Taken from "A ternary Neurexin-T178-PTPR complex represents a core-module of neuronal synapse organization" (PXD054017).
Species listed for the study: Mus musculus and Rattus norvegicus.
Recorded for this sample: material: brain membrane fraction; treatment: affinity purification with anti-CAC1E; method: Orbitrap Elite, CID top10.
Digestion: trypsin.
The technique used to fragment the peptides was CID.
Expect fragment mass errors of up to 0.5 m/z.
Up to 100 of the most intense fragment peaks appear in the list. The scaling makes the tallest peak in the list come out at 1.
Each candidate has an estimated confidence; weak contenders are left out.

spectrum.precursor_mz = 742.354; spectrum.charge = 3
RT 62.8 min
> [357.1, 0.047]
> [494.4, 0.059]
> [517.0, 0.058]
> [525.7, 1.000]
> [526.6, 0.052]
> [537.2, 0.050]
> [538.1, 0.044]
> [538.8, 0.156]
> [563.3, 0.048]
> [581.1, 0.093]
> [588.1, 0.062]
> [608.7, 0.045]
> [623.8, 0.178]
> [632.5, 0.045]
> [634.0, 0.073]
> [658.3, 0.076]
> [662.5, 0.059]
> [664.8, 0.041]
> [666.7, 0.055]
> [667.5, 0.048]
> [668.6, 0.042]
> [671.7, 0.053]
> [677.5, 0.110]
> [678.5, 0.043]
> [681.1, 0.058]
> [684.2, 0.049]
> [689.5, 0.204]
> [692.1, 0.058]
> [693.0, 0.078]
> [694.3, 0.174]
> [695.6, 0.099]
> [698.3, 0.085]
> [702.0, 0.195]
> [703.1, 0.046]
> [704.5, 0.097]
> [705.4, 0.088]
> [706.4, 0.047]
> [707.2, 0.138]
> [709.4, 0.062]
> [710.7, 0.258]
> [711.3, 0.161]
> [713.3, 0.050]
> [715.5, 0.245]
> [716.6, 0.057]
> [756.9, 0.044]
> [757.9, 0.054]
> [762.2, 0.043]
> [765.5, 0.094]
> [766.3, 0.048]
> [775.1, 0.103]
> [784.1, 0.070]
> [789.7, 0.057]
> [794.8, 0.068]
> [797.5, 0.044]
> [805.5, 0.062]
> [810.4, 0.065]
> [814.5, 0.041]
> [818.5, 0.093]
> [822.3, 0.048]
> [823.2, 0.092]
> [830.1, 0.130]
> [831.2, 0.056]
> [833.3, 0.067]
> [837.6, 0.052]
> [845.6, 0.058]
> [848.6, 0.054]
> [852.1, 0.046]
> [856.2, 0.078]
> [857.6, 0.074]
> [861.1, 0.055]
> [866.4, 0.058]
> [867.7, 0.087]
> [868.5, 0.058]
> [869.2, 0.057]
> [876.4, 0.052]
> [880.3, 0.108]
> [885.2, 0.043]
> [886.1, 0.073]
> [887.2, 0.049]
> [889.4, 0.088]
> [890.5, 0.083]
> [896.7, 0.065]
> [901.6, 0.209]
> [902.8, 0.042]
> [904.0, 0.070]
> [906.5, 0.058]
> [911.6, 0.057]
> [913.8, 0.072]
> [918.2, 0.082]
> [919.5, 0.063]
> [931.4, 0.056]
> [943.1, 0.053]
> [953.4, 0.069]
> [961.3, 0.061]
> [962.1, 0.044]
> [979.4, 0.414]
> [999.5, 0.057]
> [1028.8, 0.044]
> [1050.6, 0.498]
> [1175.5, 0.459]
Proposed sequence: YSAAQEDDVPVPGMAISFEAK - high, 90%
Mods: none
Formula: C98H149N23O34S
Explained intensity: 33%
Backbone bonds with an ion: 7 of 20
Annotation:
694.3,y6
765.5,y7
1050.6,y10
525.7,y10++
623.8,y12++
880.3,b8
979.4,b9
538.8,b10++
1175.5,b11
823.2,b16++
563.3,y5-H2O